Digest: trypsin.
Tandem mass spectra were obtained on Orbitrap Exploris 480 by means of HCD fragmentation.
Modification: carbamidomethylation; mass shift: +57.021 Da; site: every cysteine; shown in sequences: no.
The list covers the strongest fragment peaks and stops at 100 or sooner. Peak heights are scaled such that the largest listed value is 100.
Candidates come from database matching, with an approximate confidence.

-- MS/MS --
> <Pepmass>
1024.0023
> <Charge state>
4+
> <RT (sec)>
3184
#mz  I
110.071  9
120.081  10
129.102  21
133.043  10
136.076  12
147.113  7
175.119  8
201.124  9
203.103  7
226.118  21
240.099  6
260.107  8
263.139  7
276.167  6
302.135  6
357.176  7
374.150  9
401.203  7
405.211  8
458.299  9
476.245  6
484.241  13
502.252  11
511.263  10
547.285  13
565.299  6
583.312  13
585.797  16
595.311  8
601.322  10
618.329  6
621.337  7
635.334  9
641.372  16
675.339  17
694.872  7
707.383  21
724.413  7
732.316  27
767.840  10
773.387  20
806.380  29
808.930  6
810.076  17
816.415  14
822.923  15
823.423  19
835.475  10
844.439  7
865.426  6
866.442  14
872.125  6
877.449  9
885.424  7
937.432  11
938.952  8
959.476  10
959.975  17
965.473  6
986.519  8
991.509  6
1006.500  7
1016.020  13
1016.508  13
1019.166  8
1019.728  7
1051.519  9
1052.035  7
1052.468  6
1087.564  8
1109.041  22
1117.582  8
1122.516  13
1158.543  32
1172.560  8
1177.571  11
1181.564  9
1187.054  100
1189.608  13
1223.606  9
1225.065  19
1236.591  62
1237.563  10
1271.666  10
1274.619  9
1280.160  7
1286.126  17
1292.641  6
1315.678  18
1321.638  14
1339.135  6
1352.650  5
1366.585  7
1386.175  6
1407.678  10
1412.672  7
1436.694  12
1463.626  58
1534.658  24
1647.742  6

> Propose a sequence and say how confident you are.
RPQEPVKYGDVFEVSGELADKTIAPEDANMMQAAETR (strong, 90%)

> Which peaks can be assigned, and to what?
imm(F) (120.08) | imm(Y) (136.08) | y(1) (175.12) | PQ internal (226.12) | MQ internal (260.11) | y(2) (276.17) | AET internal (302.14) | y(3) (405.21) | y(4) (476.25) | b(4) (511.26) | y(5) (547.29) | b(10)^2+ (585.80) | b(11)^2+ (635.33) | y(6) (675.34) | b(6) (707.38) | y(13)^2+ (732.32) | y(14)^2+ (767.84) | b(13)^2+ (773.39) | y(7) (806.38) | b(14)^2+ (822.92) | b(14)^2+ isotope (823.42) | b(7) (835.48) | b(15)^2+ (866.44) | b(24)^3+ (877.45) | y(8) (937.43) | y(17)^2+ (938.95) | b(17)^2+ (959.48) | b(17)^2+ isotope (959.98) | b(18)^2+ (1016.02) | precursor-NH3^4+ (1019.73) | b(19)^2+ (1051.52) | b(20)^2+ (1109.04) | y(10) (1122.52) | y(22)-H2O^2+ (1172.56) | y(22)^2+ (1181.56) | b(22)^2+ (1223.61) | y(23)^2+ (1225.07) | b(23)-NH3^2+ (1271.67) | y(24)^2+ (1274.62) | b(23)^2+ (1280.16) | b(24)^2+ (1315.68) | y(25)^2+ (1339.14) | y(12) (1366.59) | y(26)^2+ (1412.67) | y(13) (1463.63) | y(14) (1534.66) | y(15) (1647.74)

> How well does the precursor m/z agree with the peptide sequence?
theoretical_mz=1023.9965; error=+5.7 ppm.

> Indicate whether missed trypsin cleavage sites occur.
Yes: after K7 and K21 (2 in all).